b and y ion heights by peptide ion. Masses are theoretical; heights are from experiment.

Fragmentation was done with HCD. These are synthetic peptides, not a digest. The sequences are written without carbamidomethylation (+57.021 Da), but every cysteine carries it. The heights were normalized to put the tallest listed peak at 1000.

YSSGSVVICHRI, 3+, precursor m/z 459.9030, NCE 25
132.102	30 (y1)
251.103	190 (b2)
288.203	30 (y2)
349.692	42 (y5++)
399.226	103 (y6++)
425.262	130 (y3)
448.760	55 (y7++)
492.276	94 (y8++)
520.787	239 (y9++)
564.303	931 (y10++)
585.293	474 (y4)
607.819	1000 (y11++)
698.377	547 (y5)
797.445	311 (y6)

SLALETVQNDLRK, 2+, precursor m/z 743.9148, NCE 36
147.113	114 (y1)
201.123	965 (b2)
272.160	1000 (b3)
303.214	151 (y2)
385.245	75 (b4)
416.298	458 (y3)
531.325	50 (y4)
608.338	70 (y10++)
645.368	124 (y5)
773.426	342 (y6)
872.495	308 (y7)
956.505	120 (b9)
973.543	686 (y8)
1102.585	632 (y9)
1215.669	283 (y10)
1286.706	180 (y11)

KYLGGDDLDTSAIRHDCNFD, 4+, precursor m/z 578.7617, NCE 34
134.045	536 (y1)
281.113	156 (y2)
292.166	113 (b2)
317.663	14 (b6++)
395.156	30 (y3)
405.250	240 (b3)
412.181	31 (y10+++)
462.271	74 (b4)
519.293	103 (b5)
548.278	16 (b15+++)
555.187	37 (y4)
574.251	56 (y9++)
617.767	101 (y10++)
634.320	222 (b6)
639.964	21 (b17+++)
668.291	307 (y11++)
677.978	49 (b18+++)
725.804	449 (y12++)
749.346	1000 (b7)
782.346	79 (y13++)
862.430	62 (b8)
963.374	40 (y7)
977.457	50 (b9)
1076.458	21 (y8)
1147.495	31 (y9)
1234.527	22 (y10)

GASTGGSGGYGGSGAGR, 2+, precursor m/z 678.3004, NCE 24
129.066	70 (b2)
175.119	43 (y1)
216.098	113 (b3)
232.140	148 (y2)
303.178	43 (y3)
317.146	95 (b4)
360.199	137 (y4)
374.167	104 (b5)
431.188	51 (b6)
447.231	103 (y5)
463.210	13 (y11++)
491.720	53 (y12++)
504.252	183 (y6)
518.221	87 (b7)
520.231	209 (y13++)
561.274	721 (y7)
570.755	732 (y14++)
575.242	60 (b8)
614.271	814 (y15++)
632.263	32 (b9)
649.790	53 (y16++)
724.337	257 (y8)
781.359	367 (y9)
795.327	114 (b10)
838.380	921 (y10)
852.348	31 (b11)
909.370	26 (b12)
925.412	460 (y11)
982.434	633 (y12)
996.402	28 (b13)
1039.455	1000 (y13)
1124.460	43 (b15)
1140.503	158 (y14)
1181.482	15 (b16)
1227.535	64 (y15)

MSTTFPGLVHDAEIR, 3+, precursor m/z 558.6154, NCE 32
175.119	35 (y1)
219.080	92 (b2)
288.203	135 (y2)
320.127	7 (b3)
370.688	64 (y6++)
417.246	5 (y3)
420.222	32 (y7++)
476.764	22 (y8++)
488.283	82 (y4)
505.275	75 (y9++)
553.801	1000 (y10++)
603.310	103 (y5)
627.336	267 (y11++)
677.859	51 (y12++)
728.383	51 (y13++)
740.369	227 (y6)
771.899	50 (y14++)
839.437	118 (y7)
952.521	22 (y8)
1009.543	74 (y9)
1106.595	279 (y10)
1253.664	17 (y11)
1354.711	4 (y12)

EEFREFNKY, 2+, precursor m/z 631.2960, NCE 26
182.081	147 (y1)
259.092	122 (b2)
310.176	274 (y2)
424.219	79 (y3)
502.253	165 (y7++)
540.759	255 (b8++)
566.775	77 (y8++)
691.305	143 (b5)
838.373	281 (b6)
952.416	1000 (b7)
1080.511	252 (b8)

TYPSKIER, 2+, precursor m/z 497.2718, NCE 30
175.119	35 (y1)
265.118	101 (b2)
273.174	12 (y4++)
304.162	11 (y2)
316.690	17 (y5++)
365.216	1000 (y6++)
417.246	38 (y3)
446.748	60 (y7++)
545.341	56 (y4)
632.373	128 (y5)
729.425	796 (y6)
819.425	2 (b7)
892.489	3 (y7)

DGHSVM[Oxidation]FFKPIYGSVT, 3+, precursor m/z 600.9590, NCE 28
110.071	259 (immonium H)
120.066	1000 (y1)
219.134	165 (y2)
310.115	235 (b3)
397.147	146 (b4)
496.215	169 (b5)
506.279	31 (y9++)
581.771	64 (b10++)
638.313	338 (b11++)
643.250	269 (b6)
719.845	102 (b12++)
748.356	218 (b13++)
790.319	229 (b7)
791.872	467 (b14++)
841.406	57 (b15++)
937.387	591 (b8)
1011.551	29 (y9)
1065.482	122 (b9)